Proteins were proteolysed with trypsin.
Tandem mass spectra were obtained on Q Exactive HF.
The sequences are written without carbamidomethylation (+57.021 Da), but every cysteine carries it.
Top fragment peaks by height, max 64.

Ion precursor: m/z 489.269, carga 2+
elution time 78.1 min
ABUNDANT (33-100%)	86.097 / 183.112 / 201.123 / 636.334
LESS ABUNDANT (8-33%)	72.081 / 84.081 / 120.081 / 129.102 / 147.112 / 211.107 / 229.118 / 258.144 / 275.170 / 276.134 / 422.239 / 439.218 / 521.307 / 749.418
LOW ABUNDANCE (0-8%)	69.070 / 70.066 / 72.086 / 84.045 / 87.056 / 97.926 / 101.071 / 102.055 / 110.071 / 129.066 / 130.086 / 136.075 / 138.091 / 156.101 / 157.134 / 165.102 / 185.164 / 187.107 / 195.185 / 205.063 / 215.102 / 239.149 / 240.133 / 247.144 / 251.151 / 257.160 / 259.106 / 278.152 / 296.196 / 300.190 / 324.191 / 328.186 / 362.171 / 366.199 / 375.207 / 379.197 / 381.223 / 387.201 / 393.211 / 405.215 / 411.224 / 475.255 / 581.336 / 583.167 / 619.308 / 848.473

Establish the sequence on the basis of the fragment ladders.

Charge 2+ and m/z 489.269 put the neutral mass of the precursor at 976.523 Da.

y series, read from the C-terminus, starting from water plus a proton (19.018):
y1 147.112: +128.094 = K
y2 275.170: +128.058 = Q
y3 422.239: +147.069 = F
y4 521.307: +99.068 = V
y5 636.334: +115.027 = D
y6 749.418: +113.084 = L/I
Subtract the last y ion from the whole peptide (MH+): 228.11 = a gap (could be D + L/I, or E + V, or M + P, in either order)

Putting the steps together: (228.11 Da)LDVFQK. This is not a full sequence. Read L as L or I.

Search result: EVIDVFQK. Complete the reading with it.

EV weighs 228.111, for the gap of 228.11.
Whole peptide: calculated 976.523 Da, measured 976.523.

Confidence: confident
Fragment assignments: 86.10: imm. L/I | 201.12: a2 | 636.33: y5 | 422.24: y3 | 229.12: b2 | 749.42: y6 | 72.08: imm. V | 521.31: y4 | 84.08: imm. K-NH3 | 129.10: y1-H2O | 276.13: internal-FQ | 258.14: y2-NH3 | 147.11: y1 | 275.17: y2 | 439.22: b4-H2O | 211.11: b2-H2O | 120.08: imm. F | 130.09: y1-NH3 | 102.06: a1 | 257.16: y2-H2O | 328.19: internal-VID | 84.05: imm. E-H2O | 187.11: internal-DV-CO | 324.19: b3-H2O | 101.07: imm. Q | 619.31: y5-NH3 | 215.10: internal-DV | 362.17: internal-DVF | 247.14: internal-VF | 475.26: internal-IDVF | 405.22: y3-NH3